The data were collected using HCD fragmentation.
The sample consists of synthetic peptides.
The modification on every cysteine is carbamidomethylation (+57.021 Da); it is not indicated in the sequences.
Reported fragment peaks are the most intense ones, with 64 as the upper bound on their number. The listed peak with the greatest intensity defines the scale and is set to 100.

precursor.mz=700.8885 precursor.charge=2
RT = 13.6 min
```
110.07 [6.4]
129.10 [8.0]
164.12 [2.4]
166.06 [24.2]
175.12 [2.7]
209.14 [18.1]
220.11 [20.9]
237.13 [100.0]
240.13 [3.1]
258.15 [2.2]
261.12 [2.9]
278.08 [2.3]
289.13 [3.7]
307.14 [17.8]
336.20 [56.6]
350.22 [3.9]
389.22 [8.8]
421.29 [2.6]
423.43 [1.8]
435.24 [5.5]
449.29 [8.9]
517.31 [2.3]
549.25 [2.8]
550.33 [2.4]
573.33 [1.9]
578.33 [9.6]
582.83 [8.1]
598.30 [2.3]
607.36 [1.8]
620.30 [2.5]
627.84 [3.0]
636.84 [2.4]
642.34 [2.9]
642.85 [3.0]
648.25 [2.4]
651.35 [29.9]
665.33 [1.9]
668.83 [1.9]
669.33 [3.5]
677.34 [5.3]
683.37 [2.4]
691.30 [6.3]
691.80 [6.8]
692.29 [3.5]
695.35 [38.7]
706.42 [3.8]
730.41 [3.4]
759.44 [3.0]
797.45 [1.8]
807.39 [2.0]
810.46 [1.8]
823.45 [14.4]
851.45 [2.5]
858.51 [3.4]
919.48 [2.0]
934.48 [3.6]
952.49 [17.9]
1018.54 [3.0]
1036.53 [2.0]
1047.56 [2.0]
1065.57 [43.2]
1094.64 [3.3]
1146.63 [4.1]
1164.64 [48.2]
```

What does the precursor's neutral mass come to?
Using (m/z − 1.00728) × 2, the mass is 1399.762 Da.

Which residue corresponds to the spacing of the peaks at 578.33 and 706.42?
The gap equals 128.09 and corresponds to lysine (K), which has a residue mass of 128.09.

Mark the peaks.
307.14 y2, 435.24 y3, 598.30 y4, 695.35 y5, 823.45 y6, 952.49 y7, 1065.57 y8, 1164.64 y9, 582.83 y9++, 651.35 y10++, 237.13 b2, 336.20 b3, 449.29 b4, 578.33 b5, 706.42 b6, 1094.64 b9, 627.84 b10++, 129.10 y1-H2O, 289.13 y2-H2O, 934.48 y7-H2O, 1047.56 y8-H2O, 1146.63 y9-H2O, 642.34 y10-H2O++, 642.85 y10-NH3++, 209.14 a2, 421.29 a4, 550.33 a5, 240.13 int EK-H2O, 258.15 int EK, 350.22 int HVI, 389.22 int KPY, 517.31 int KPYK, 549.25 int PYKC, 110.07 Imm-H

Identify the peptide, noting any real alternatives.
VHVIEKPYKCK
Match probability: 99%

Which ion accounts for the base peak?
m/z 237.13 is identified as b2, representing the first 2 residues (VH), charge 1+.

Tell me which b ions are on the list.
b2, b3, b4, b5, b6, b9 and b10.

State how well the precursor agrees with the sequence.
Using the theoretical m/z of 700.8896, one obtains an error of -1.5 ppm.

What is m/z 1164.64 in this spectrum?
The ion y9 gives the peak at m/z 1164.64; it corresponds to the last 9 residues (VIEKPYKCK), charge 1+.